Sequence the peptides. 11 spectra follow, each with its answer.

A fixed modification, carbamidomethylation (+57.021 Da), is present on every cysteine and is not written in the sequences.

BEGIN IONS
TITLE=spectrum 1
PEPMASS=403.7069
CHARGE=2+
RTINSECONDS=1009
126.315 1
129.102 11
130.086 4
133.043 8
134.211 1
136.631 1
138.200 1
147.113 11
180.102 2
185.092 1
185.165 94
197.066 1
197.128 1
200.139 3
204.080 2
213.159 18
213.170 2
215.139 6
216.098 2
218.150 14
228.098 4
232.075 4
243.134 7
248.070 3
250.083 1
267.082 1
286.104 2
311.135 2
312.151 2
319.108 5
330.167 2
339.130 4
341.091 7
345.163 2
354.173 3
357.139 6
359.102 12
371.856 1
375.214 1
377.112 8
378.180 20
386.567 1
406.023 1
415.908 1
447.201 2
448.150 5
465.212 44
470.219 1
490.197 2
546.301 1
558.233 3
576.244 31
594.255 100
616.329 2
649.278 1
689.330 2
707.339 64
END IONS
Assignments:
129.102	y1-H2O
130.086	y1-NH3
133.043	immonium C(cam)
147.113	y1
185.165	a2
200.139	y2-H2O
204.080	internal-CA-CO
213.159	b2
215.139	internal-LE-CO
218.150	y2
232.075	internal-CA
243.134	internal-LE
248.070	internal-SC
319.108	internal-SCA
330.167	internal-LES
354.173	y6 2+
359.102	internal-ESC-H2O
377.112	internal-ESC
378.180	y3
447.201	y4-H2O
448.150	internal-ESCA
465.212	y4
490.197	internal-LESC
576.244	y5-H2O
594.255	y5
689.330	y6-H2O
707.339	y6
Assignment: VLESCAK
Probability: 99%
Intensity explained: 89%; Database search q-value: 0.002; From protein: CCR4-NOT transcription complex subunit 1 (LOC113504324, A0A7E5WNX7); Location: 1206-1212; Order not shown by the fragments: none

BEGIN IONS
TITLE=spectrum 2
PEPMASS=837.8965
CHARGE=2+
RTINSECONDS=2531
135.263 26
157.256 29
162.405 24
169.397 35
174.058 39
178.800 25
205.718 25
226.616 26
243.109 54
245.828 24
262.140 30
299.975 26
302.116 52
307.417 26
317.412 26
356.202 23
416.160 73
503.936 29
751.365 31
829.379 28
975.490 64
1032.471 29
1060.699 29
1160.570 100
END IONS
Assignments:
174.058	b1
243.109	internal-QN
262.140	y2
302.116	b2
416.160	b3
751.365	y13 2+
829.379	precursor-NH3 2+
975.490	y8
1160.570	y10
Assignment: [Acetyl]-MQNVGQSENRNIDK
Probability: 90%
Intensity explained: 54%; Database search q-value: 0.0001; From protein: Ankyrin repeat domain-containing protein 17 isoform X1 (LOC113496677, A0A7E5VUF2); Location: 1-14; Order not shown by the fragments: G5-Q6, S7-I12, D13-K14

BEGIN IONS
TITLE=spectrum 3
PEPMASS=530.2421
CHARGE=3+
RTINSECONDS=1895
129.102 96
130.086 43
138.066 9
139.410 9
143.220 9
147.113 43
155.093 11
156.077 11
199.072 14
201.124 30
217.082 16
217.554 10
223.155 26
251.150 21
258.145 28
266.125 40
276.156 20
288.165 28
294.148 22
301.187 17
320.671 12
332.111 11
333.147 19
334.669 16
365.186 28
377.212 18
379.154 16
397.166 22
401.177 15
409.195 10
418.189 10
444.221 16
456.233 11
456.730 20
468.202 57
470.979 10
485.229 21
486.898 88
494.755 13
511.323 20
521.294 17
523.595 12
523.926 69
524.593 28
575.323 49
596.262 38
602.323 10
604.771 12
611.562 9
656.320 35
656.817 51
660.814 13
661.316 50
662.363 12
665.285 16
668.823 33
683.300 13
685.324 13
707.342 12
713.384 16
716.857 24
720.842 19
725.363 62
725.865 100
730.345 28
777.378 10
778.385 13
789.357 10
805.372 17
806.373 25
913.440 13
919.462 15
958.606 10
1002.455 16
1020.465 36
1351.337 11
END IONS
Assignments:
129.102	y1-H2O
130.086	y1-NH3
147.113	y1
266.125	b2
288.165	y5 2+
294.148	y2
301.187	y3-CH4SO
332.111	internal-SED
333.147	b6-H2O 2+
365.186	y3
379.154	b3-H2O
397.166	b3
468.202	b4
511.323	y5-CH4SO
575.323	y5
596.262	b5
665.285	b6-H2O
683.300	b6
713.384	y7-CH4SO
777.378	y7
Assignment: HQMAQSEDSPIAM[Oxidation]K
Probability: 99%
Intensity explained: 33%; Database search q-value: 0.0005; From protein: Metastasis-associated protein MTA3 (LOC113504993, A0A7E5WRR6); Location: 62-75; Order not shown by the fragments: H1-Q2, D8-S9, P10-I11

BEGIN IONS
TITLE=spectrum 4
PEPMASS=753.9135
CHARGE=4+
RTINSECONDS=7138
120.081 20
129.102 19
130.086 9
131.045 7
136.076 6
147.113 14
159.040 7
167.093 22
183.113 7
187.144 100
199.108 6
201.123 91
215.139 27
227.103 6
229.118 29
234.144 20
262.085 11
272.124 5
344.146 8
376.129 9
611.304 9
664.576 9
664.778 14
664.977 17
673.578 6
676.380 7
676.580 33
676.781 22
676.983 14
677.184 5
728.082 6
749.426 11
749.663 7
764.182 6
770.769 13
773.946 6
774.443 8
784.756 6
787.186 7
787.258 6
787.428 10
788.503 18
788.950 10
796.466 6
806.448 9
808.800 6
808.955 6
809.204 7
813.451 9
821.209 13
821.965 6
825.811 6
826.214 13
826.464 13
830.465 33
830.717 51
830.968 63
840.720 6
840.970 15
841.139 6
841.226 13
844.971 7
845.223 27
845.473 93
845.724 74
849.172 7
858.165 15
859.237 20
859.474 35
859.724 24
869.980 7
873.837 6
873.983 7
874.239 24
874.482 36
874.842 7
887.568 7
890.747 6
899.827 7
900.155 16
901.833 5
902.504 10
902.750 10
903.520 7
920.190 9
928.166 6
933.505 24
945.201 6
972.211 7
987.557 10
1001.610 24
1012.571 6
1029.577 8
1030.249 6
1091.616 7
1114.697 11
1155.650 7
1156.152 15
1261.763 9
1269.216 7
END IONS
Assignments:
120.081	immonium F
129.102	y1-H2O
130.086	y1-NH3
136.076	immonium Y
147.113	y1
187.144	a2
215.139	b2
376.129	internal-TCN
728.082	y19 3+
749.663	precursor-NH3 4+
770.769	y20 3+
788.503	y7
796.466	y14 2+
887.568	y8
899.827	y23 3+
900.155	y23 3+ isotope
933.505	y24 3+
1001.610	y9
1091.616	y19 2+
1114.697	y10
1155.650	y20 2+
1156.152	y20 2+ isotope
1261.763	y11
1269.216	y22 2+
Assignment: TLTCNIQASRLYTTQFLNVLLRASTK
Probability: 99%
Intensity explained: 25%; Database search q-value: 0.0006; From protein: Rapamycin-insensitive companion of mTOR (LOC113494981, A0A7E5VM20); Location: 820-845; Order not shown by the fragments: T1-L2, N5-I6, A8-Y12, T13-Q15, L20-T25

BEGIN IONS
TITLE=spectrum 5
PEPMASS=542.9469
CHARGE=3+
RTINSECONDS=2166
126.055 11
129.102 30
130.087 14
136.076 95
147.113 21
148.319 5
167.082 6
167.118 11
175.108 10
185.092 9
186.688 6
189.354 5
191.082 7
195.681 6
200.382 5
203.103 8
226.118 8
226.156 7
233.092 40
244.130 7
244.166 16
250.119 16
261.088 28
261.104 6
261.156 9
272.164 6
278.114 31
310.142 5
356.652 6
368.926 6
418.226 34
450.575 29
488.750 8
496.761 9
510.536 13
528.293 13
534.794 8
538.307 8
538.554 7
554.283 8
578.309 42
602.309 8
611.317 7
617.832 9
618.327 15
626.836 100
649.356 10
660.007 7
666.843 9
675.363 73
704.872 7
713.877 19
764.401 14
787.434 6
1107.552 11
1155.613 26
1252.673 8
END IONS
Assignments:
129.102	y1-H2O
130.087	y1-NH3
136.076	immonium Y
147.113	y1
175.108	internal-TT-CO
185.092	internal-TT-H2O
203.103	internal-TT
244.130	y2-NH3
250.119	a2
261.088	b2-NH3
261.156	y2
278.114	b2
310.142	internal-PPD
418.226	y11 3+
450.575	y12 3+
578.309	y10 2+
617.832	y11-H2O 2+
618.327	y11-NH3 2+
626.836	y11 2+
675.363	y12 2+
787.434	y7
1155.613	y10
1252.673	y11
Assignment: YNPPPDRPTTNLNK
Probability: 90%
Intensity explained: 66%; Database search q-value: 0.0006; From protein: Chromodomain-helicase-DNA-binding protein Mi-2 homolog isoform X1 (LOC113504594, A0A7E5WPT3); Location: 705-718; Order not shown by the fragments: Y1-N2, P5-R7, P8-L12

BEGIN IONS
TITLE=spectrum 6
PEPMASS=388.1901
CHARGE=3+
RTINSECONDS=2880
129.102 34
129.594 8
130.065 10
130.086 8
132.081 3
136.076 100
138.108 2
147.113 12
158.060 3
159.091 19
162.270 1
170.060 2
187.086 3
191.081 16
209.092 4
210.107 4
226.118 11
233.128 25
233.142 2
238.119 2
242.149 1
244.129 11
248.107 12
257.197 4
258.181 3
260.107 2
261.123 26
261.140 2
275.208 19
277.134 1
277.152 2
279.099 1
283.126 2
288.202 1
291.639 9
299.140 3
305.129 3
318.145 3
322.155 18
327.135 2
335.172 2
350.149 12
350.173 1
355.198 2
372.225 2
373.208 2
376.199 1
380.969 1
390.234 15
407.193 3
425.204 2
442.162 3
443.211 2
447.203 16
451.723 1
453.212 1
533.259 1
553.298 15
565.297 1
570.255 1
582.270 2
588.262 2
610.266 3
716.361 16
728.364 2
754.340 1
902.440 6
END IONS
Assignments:
129.102	y1-H2O
129.594	y2-NH3 2+
130.086	y1-NH3
136.076	immonium Y
138.108	y2 2+
147.113	y1
159.091	immonium W
233.128	a2
244.129	internal-DK
257.197	y2-H2O
258.181	y2-NH3
261.123	b2
275.208	y2
277.152	y4 2+
279.099	internal-YD
299.140	internal-YY-CO
322.155	internal-YW-CO
327.135	internal-YY
350.149	internal-YW
350.173	y5-NH3 2+
372.225	y3-H2O
373.208	y3-NH3
390.234	y3
407.193	internal-YDK
442.162	internal-YYD
443.211	y6-NH3 2+
447.203	b3
451.723	y6 2+
533.259	y7 2+
553.298	y4
570.255	internal-YYDK
582.270	a4
610.266	b4
716.361	y5
902.440	y6
Assignment: PYWYYDKK
Probability: 99%
Intensity explained: 78%; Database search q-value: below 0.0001; From protein: Cyclin-K (LOC113500279, A0A7E5W9C4); Location: 2-9; Order not shown by the fragments: none

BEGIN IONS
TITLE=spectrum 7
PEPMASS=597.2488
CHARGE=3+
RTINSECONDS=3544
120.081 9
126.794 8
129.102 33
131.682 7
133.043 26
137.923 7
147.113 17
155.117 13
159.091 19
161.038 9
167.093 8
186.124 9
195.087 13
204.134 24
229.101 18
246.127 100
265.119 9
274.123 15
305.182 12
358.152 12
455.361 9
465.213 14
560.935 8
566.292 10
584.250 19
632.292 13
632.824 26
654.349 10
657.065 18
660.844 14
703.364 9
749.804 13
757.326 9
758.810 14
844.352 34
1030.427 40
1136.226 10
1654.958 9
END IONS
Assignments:
129.102	y1-H2O
133.043	a1
147.113	y1
159.091	immonium W
167.093	internal-GH-CO
186.124	y2-H2O
195.087	internal-GH
204.134	y2
246.127	a2
274.123	b2
305.182	y3
358.152	internal-YGH
465.213	y4
584.250	y9 2+
749.804	y12-H2O 2+
757.326	y6
758.810	y12 2+
844.352	y7
1030.427	y8
Assignment: CLEYGHWSYECTGK
Probability: 99%
Intensity explained: 67%; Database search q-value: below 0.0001; From protein: Zinc finger CCHC domain-containing protein 10-like (LOC113507328, A0A7E5WYP6); Location: 32-45; Order not shown by the fragments: C1-L2, E3-G5, Y9-E10

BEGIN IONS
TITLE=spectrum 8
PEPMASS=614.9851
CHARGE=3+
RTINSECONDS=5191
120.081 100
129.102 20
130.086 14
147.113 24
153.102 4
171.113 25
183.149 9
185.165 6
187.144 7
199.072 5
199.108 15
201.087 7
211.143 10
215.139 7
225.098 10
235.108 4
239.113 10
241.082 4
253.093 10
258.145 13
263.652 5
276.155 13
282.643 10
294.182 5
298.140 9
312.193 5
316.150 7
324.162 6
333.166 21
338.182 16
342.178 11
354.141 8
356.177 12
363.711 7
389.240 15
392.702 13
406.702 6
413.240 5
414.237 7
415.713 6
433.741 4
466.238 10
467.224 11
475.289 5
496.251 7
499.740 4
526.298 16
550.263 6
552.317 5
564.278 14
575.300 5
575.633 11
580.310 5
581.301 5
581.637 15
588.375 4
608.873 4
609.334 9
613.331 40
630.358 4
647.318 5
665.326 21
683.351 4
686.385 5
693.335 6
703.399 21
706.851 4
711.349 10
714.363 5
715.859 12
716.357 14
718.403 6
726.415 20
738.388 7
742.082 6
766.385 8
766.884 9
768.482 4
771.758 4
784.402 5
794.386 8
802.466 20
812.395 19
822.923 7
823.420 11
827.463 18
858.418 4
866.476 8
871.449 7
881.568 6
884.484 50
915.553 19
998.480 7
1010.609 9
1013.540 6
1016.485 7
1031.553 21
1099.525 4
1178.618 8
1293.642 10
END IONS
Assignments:
120.081	immonium F
129.102	y1-H2O
130.086	y1-NH3
147.113	y1
171.113	a2
183.149	internal-PL-CO
187.144	internal-LT-CO
199.108	b2
211.143	internal-PL
215.139	internal-LT
225.098	internal-SH
239.113	internal-TH
253.093	internal-HD
258.145	y2-H2O
263.652	y4 2+
276.155	y2
294.182	b3-H2O
312.193	b3
324.162	b6-H2O 2+
333.166	b6 2+
338.182	internal-LSH
354.141	internal-THD
363.711	y6 2+
389.240	y3
406.702	b7 2+
413.240	b4
414.237	y7 2+
433.741	y8-H2O 2+
467.224	internal-LTHD
499.740	b9-H2O 2+
526.298	y4
550.263	b10-H2O 2+
564.278	internal-PLTHD
581.301	y10-NH3 2+
613.331	y5
665.326	b6
706.851	y12-H2O 2+
711.349	internal-PLTHDF
715.859	y12 2+
716.357	y12 2+ isotope
726.415	y6
766.385	y13 2+
766.884	y13 2+ isotope
784.402	b14 2+
794.386	b7-H2O
812.395	b7
822.923	y14 2+
823.420	y14 2+ isotope
827.463	y7
866.476	y8-H2O
871.449	y15 2+
884.484	y8
998.480	b9-H2O
1013.540	y9-H2O
1016.485	b9
1031.553	y9
1099.525	b10-H2O
1178.618	y10
1293.642	y11
Assignment: TPLTHDFFGTLSHIEK
Probability: 99%
Intensity explained: 72%; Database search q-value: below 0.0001; From protein: Conserved oligomeric Golgi complex subunit 6 (LOC113493469, A0A7E5VG51); Location: 149-164; Order not shown by the fragments: none

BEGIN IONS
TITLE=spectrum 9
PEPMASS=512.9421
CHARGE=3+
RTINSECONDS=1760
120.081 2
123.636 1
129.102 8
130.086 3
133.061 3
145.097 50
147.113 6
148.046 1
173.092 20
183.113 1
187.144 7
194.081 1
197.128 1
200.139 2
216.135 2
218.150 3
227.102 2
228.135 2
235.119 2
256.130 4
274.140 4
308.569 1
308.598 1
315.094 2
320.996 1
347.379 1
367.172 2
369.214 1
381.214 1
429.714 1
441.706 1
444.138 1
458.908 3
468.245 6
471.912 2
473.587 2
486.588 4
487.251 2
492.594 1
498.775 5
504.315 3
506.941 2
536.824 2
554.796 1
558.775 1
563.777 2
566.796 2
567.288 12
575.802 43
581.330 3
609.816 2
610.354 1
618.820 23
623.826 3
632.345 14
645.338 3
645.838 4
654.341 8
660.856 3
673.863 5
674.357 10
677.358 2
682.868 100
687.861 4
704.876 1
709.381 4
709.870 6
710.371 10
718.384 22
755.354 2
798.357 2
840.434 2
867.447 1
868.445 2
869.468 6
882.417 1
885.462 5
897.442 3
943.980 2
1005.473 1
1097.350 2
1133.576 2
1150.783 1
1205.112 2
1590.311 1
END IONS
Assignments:
129.102	y1-H2O
130.086	y1-NH3
145.097	a2
147.113	y1
173.092	b2
256.130	b3-H2O
274.140	b3
369.214	b4-H2O
506.941	precursor-H2O 3+
566.796	y10-H2O 2+
567.288	y10-NH3 2+
575.802	y10 2+
623.826	y11-NH3 2+
632.345	y11 2+
673.863	y12-H2O 2+
674.357	y12-NH3 2+
677.358	y6
682.868	y12 2+
709.381	y13-H2O 2+
709.870	y13-NH3 2+
710.371	y13-NH3 2+ isotope
718.384	y13 2+
897.442	y8
1133.576	y10-NH3
Assignment: TATLPRGYGSTREK
Probability: 99%
Intensity explained: 68%; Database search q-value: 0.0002; Order not shown by the fragments: P5-R6, G7-Y8, G9-E13

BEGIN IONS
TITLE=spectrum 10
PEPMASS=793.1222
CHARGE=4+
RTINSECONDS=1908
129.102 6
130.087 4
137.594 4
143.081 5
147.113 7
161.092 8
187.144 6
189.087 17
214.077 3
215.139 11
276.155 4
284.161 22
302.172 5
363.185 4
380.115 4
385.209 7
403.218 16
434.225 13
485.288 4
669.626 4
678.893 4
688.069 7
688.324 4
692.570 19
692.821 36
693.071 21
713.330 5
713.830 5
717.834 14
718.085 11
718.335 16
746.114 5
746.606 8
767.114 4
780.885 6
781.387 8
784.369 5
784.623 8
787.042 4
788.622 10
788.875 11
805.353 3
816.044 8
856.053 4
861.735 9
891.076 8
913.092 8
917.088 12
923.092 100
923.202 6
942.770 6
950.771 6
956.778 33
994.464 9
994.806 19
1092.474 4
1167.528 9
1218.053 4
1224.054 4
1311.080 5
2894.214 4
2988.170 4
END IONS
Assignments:
129.102	y1-H2O
130.087	y1-NH3
147.113	y1
161.092	a2
187.144	internal-TI-CO
189.087	b2
215.139	internal-TI
276.155	y2
284.161	b3-H2O
302.172	b3
363.185	y3
385.209	b4-H2O
403.218	b4
434.225	y4
717.834	y27 4+
718.085	y27 4+ isotope
718.335	y27 4+ 2nd isotope
780.885	y15 2+
781.387	y15 2+ isotope
787.042	y22 3+
788.622	precursor-H2O 4+
788.875	precursor-NH3 4+
816.044	y23 3+
861.735	y24 3+
923.092	y26 3+
956.778	y27 3+
994.464	y28 3+
994.806	y28 3+ isotope
Assignment: STITPSHSHSRSTDDSGINVSRNPSDASEK
Probability: 90%
Intensity explained: 62%; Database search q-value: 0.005; From protein: Rho guanine nucleotide exchange factor 1-like isoform X1 (LOC113497288, A0A7E5VW62); Location: 458-487; Order not shown by the fragments: S1-T2, P5-S6, H9-D15, S16-D26

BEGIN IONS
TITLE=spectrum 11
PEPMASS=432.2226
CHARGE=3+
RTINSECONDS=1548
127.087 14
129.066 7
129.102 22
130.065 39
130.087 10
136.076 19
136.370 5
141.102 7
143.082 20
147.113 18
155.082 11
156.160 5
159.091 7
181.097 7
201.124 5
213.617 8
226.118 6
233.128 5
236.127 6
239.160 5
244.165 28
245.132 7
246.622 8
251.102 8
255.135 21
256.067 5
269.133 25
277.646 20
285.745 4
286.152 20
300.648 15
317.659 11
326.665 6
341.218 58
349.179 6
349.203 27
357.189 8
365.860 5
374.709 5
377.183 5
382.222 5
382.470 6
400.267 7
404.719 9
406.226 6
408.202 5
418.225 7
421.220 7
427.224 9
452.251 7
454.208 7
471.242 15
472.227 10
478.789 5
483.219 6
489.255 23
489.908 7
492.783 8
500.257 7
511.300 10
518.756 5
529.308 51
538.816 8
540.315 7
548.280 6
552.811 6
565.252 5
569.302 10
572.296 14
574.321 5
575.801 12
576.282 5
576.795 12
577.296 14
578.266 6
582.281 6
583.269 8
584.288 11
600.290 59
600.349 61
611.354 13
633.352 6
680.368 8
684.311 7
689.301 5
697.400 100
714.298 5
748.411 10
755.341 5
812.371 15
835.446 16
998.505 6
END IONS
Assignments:
129.102	y1-H2O
130.087	y1-NH3
136.076	immonium Y
143.082	b2
147.113	y1
226.118	internal-AGP
244.165	y2
341.218	y3
365.860	y10 3+
374.709	y7 2+
408.202	internal-HAAQ
418.225	y8 2+
452.251	y4-NH3
540.315	y5
548.280	y10 2+
576.795	y11 2+
577.296	y11 2+ isotope
611.354	y6
684.311	b7
748.411	y7
755.341	b8
835.446	y8
998.505	y9
Assignment: AAGPYSHAAQPPK
Probability: 99%
Intensity explained: 26%; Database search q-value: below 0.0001; From protein: Protein lingerer-like (LOC113503108, A0A7E5WKS7); Location: 832-844; Order not shown by the fragments: A9-Q10

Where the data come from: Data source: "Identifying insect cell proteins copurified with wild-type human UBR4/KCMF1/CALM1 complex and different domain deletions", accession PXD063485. The biological material was derived from Trichoplusia ni. Recorded for this sample: strain: High Five cells; material: purified recombinant human UBR4/KCMF1/CALM1 complex with copurified insect proteins; extract: HisTrap affinity and size-exclusion purification. Digestion: trypsin. MS2 spectra: HCD, acquired on Orbitrap Exploris 480.